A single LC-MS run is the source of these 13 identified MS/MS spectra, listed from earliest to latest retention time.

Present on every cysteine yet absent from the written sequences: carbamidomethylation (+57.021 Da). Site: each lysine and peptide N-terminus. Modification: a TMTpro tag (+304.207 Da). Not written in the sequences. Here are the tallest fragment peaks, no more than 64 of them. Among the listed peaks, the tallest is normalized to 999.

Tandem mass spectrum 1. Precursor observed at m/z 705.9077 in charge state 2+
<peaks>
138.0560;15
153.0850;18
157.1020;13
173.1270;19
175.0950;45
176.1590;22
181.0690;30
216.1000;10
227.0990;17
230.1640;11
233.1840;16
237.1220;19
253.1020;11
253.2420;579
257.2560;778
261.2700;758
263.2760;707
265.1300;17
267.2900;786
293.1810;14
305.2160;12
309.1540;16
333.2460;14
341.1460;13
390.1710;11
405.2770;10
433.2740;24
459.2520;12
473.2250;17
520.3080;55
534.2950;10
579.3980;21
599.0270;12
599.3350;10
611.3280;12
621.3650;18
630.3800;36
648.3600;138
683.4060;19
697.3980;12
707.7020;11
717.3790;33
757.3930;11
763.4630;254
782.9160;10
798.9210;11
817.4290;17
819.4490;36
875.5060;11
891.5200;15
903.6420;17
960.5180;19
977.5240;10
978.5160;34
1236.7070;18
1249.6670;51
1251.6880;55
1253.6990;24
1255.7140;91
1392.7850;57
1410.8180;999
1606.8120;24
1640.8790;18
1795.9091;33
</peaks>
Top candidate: QSQPSQK
Estimated confidence: strong, 90%
PTMs: only the fixed ones; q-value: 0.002; Stretches of unproven order: P4-Q6
Peak identities:
y4	763.4630
y5	891.5200
b1	433.2740
b2	520.3080
b3	648.3600
b6	960.5180
a1	405.2770
precursor-NH3^2	697.3980
precursor	1410.8180
cleaved tag	305.2160

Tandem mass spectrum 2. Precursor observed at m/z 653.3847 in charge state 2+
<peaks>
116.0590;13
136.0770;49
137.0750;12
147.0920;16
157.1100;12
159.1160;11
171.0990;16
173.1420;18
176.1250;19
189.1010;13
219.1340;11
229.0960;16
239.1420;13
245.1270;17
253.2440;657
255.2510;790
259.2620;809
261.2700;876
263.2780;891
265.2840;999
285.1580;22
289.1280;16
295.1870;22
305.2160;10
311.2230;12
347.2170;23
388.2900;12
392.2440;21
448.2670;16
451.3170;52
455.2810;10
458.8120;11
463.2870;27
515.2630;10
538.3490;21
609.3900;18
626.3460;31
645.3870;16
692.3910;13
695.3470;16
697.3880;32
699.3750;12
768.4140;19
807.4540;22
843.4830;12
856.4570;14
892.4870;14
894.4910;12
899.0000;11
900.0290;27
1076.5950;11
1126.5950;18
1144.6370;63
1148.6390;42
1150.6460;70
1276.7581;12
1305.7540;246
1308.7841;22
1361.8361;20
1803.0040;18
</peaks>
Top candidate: SAYAASK
Estimated confidence: strong, 90%
PTMs: only the fixed ones; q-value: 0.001; Stretches of unproven order: none
Peak identities:
y1	451.3170
y2	538.3490
y3	609.3900
y5	843.4830
b1	392.2440
b2	463.2870
b3	626.3460
b4	697.3880
b5	768.4140
precursor	1305.7540
imm(Y)	136.0770

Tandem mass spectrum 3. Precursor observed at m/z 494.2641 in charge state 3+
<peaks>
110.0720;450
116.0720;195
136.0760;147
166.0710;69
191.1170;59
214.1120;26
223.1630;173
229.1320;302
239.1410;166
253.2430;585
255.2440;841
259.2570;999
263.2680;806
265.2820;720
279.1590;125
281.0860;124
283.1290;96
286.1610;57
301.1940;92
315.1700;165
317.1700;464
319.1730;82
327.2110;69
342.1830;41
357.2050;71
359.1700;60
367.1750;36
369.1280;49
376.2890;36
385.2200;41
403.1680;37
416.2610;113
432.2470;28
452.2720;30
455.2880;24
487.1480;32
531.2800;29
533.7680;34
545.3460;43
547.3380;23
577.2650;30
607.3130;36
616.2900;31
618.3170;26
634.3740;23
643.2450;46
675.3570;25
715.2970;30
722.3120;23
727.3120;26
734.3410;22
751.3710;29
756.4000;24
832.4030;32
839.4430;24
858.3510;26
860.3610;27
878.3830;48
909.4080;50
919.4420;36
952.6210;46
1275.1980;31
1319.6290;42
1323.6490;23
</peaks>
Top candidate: TRWDSDLQR
Estimated confidence: strong, 90%
PTMs: only the fixed ones; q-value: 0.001; Stretches of unproven order: T1-R2, L7-R9
Peak identities:
y3	416.2610
y4	531.2800
y5	618.3170
y6^2	367.1750
y7	919.4420
b4^2	432.2470
b2-NH3	545.3460

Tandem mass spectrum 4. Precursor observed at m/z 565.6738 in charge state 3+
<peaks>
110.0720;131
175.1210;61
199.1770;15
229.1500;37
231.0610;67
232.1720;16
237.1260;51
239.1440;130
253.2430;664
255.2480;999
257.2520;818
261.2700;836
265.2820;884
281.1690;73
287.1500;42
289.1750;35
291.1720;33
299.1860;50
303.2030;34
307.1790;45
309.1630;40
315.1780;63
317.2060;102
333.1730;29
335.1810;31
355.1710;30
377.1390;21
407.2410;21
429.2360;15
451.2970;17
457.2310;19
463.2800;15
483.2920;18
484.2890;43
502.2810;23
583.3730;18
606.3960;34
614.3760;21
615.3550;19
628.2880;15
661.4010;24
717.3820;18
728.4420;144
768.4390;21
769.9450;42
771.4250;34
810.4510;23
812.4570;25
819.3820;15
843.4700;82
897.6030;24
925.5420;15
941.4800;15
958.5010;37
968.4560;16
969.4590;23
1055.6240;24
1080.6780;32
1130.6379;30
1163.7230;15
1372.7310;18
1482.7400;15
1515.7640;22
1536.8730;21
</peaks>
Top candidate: KDDLLQQAR
Estimated confidence: strong, 90%
PTMs: only the fixed ones; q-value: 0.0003; Stretches of unproven order: Q7-A8
Peak identities:
y1	175.1210
y4	502.2810
y5	615.3550
y6	728.4420
y7	843.4700
y8	958.5010
b3^2	484.2890
b6^2	661.4010
y8-NH3	941.4800

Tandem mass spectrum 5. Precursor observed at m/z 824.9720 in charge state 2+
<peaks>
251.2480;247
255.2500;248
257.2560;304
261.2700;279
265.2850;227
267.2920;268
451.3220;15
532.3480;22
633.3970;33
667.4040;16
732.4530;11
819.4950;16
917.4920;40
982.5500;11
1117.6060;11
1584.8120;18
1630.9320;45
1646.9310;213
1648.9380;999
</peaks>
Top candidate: AGVTVSYSEK
Estimated confidence: strong, 90%
PTMs: only the fixed ones; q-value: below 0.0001; Stretches of unproven order: A1-V3, S8-E9
Peak identities:
y1	451.3220
y3	667.4040
y5	917.4920
y7	1117.6060
b3	532.3480
b4	633.3970
b5	732.4530
b6	819.4950
b7	982.5500
precursor	1648.9380

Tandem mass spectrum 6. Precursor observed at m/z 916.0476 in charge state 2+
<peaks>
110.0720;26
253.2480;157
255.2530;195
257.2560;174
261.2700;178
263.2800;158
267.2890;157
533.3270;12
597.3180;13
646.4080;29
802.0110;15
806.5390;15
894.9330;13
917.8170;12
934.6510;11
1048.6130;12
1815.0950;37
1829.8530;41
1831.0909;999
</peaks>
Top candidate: EVIHNQLLEK
Estimated confidence: strong, 90%
PTMs: only the fixed ones; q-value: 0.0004; Stretches of unproven order: E1-V2, N5-Q6, L7-K10
Peak identities:
y4	806.5390
y6	1048.6130
b2	533.3270
b3	646.4080
precursor	1831.0909
imm(H)	110.0720

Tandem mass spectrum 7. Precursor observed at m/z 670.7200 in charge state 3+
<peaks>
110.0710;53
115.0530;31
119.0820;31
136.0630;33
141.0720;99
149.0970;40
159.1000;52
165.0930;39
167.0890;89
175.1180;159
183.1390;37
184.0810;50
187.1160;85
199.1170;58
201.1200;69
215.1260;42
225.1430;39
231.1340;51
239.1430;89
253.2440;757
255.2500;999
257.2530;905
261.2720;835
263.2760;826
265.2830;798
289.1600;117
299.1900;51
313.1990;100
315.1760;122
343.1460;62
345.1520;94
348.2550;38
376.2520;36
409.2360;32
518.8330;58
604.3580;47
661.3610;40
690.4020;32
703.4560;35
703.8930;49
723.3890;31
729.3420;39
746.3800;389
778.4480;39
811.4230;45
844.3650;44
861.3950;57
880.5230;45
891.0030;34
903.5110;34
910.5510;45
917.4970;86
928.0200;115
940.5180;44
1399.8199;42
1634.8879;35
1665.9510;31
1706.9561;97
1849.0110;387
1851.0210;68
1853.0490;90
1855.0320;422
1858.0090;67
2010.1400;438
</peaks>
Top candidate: ALDKLDGTEINGR
Estimated confidence: strong, 90%
PTMs: only the fixed ones; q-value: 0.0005; Stretches of unproven order: L2-D3, G7-G12
Peak identities:
y1	175.1180
y7	746.3800
y8	861.3950
y10^2	703.8930
y12	1634.8879
b1	376.2520
b3	604.3580
b4^2	518.8330
y7-NH3	729.3420
y8-NH3	844.3650
a1	348.2550
precursor	2010.1400

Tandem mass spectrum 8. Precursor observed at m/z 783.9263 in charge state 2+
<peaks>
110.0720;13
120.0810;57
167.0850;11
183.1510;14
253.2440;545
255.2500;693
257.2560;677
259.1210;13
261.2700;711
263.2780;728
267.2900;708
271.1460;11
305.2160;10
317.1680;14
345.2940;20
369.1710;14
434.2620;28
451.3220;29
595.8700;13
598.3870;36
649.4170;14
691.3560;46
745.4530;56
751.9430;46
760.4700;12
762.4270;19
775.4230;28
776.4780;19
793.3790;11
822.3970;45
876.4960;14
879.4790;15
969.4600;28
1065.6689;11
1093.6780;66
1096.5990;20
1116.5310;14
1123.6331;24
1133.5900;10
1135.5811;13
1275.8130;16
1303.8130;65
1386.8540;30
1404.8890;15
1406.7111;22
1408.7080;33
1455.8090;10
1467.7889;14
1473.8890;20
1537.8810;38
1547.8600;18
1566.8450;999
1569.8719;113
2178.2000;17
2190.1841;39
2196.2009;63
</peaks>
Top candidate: EQEMFFK
Estimated confidence: strong, 90%
PTMs: only the fixed ones; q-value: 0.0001; Stretches of unproven order: Q2-E3
Peak identities:
y1	451.3220
y2	598.3870
y3	745.4530
y4	876.4960
y6	1133.5900
b1	434.2620
b3	691.3560
b4	822.3970
b5	969.4600
b6	1116.5310
precursor	1566.8450
imm(F)	120.0810
cleaved tag	305.2160

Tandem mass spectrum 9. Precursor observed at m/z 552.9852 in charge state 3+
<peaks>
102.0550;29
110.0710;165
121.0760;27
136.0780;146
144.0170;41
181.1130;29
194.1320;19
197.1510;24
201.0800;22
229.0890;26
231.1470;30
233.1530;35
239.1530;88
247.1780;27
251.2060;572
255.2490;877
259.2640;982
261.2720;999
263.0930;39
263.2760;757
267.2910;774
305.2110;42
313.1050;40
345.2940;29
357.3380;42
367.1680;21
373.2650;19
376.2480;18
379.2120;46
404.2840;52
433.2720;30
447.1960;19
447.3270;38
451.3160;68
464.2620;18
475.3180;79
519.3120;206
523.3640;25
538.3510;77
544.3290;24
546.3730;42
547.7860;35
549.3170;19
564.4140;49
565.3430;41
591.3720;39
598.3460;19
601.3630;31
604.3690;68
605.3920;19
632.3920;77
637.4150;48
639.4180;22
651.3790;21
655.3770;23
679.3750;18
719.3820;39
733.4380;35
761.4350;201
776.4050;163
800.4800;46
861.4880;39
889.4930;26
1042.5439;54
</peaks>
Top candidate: GLEDGLLGM[Oxidation]K
Estimated confidence: strong, 90%
PTMs: oxidation on M9; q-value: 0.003; Stretches of unproven order: G1-L2
Peak identities:
y1	451.3160
y2	598.3460
y3	655.3770
b2	475.3180
b3	604.3690
b4	719.3820
b5	776.4050
b6	889.4930
y3-CH4SO	591.3720
a2	447.3270
imm(E)	102.0550
cleaved tag	305.2110

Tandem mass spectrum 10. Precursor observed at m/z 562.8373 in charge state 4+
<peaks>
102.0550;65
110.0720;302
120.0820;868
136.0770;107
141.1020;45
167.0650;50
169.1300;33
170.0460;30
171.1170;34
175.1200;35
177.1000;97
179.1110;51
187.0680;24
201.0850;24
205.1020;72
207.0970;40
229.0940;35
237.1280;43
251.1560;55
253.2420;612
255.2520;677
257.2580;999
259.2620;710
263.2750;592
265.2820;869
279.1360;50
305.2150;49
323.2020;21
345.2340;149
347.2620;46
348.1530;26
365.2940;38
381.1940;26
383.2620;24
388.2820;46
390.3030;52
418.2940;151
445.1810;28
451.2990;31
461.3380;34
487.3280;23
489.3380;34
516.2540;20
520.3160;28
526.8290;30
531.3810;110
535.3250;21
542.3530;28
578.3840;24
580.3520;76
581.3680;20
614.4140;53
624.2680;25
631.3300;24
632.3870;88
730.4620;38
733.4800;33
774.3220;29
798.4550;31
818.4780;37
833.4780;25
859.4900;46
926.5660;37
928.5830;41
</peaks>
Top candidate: IITEGFEAAKEK
Estimated confidence: strong, 90%
PTMs: only the fixed ones; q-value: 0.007; Stretches of unproven order: T3-G5, F6-A8, A9-K10, E11-K12
Peak identities:
y2	580.3520
y4^2	542.3530
y10^2	859.4900
b1	418.2940
b2	531.3810
b5	818.4780
b3-H2O	614.4140
a1	390.3030
imm(E)	102.0550
imm(F)	120.0820
cleaved tag	305.2150

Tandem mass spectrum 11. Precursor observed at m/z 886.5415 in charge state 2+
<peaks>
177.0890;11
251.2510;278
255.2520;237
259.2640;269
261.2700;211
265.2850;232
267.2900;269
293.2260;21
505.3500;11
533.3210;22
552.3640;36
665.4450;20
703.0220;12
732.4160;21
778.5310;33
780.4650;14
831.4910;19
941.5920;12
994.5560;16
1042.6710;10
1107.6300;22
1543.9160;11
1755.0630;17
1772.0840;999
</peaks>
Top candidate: VEAQVYILTK
Estimated confidence: strong, 90%
PTMs: only the fixed ones; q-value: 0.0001; Stretches of unproven order: V1-E2, A3-Q4, T9-K10
Peak identities:
y2	552.3640
y3	665.4450
y4	778.5310
y5	941.5920
b2	533.3210
b4	732.4160
b5	831.4910
b7	1107.6300

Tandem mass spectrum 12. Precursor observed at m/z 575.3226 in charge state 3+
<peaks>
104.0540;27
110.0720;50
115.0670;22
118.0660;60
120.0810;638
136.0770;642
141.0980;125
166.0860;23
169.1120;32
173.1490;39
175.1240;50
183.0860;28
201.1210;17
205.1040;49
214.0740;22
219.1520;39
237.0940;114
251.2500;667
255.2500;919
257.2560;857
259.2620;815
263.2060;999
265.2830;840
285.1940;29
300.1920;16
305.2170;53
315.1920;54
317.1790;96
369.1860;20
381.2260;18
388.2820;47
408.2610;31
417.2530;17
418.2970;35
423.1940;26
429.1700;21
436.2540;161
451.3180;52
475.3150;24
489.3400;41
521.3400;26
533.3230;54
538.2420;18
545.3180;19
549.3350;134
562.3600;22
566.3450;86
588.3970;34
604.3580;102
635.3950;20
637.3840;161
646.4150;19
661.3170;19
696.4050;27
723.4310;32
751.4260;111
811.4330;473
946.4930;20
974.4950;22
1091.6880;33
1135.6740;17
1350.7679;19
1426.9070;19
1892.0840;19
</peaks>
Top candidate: MLFDYLADK
Estimated confidence: very strong, 99%
PTMs: only the fixed ones; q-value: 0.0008; Stretches of unproven order: none
Peak identities:
y1	451.3180
y2	566.3450
y3	637.3840
b1	436.2540
b2	549.3350
b3	696.4050
b4	811.4330
b5	974.4950
a1	408.2610
a2	521.3400
imm(M)	104.0540
imm(F)	120.0810
imm(Y)	136.0770

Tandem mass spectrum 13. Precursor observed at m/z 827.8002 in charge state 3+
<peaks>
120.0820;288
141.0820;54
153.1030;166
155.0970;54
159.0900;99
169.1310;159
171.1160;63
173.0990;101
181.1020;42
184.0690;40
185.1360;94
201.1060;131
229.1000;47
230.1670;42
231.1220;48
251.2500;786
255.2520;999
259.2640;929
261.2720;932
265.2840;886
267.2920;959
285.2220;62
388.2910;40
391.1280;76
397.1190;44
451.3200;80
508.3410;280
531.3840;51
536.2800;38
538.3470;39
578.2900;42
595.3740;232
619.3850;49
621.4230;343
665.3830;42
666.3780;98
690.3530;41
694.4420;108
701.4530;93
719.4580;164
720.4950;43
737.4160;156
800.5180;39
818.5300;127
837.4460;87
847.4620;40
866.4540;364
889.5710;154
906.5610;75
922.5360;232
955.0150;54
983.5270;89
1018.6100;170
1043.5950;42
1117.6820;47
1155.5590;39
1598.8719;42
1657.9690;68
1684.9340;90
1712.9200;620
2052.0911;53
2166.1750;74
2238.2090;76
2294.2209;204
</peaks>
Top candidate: LITSVAEVVNNDPMVGSK
Estimated confidence: strong, 90%
PTMs: only the fixed ones; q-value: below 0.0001; Stretches of unproven order: L1-I2, T3-S4, V9-D12, P13-M14
Peak identities:
y1	451.3200
y2	538.3470
y3	595.3740
y4	694.4420
y6	922.5360
b2	531.3840
b4	719.4580
b5	818.5300
b6	889.5710
b7	1018.6100
b8	1117.6820
b4-H2O	701.4530
b5-H2O	800.5180

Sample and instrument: Sample source (organism): Cricetulus griseus. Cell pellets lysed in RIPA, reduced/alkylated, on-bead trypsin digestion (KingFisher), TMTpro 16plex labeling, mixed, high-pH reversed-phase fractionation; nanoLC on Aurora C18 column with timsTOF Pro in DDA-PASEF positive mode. The sample: run type: fraction series; strain: CHO-K1 GS; material: cells; extract: tryptic peptides, high pH reversed-phase fraction; fraction: fraction 3. Protease for the digest: trypsin. The spectra were recorded on timsTOF Pro.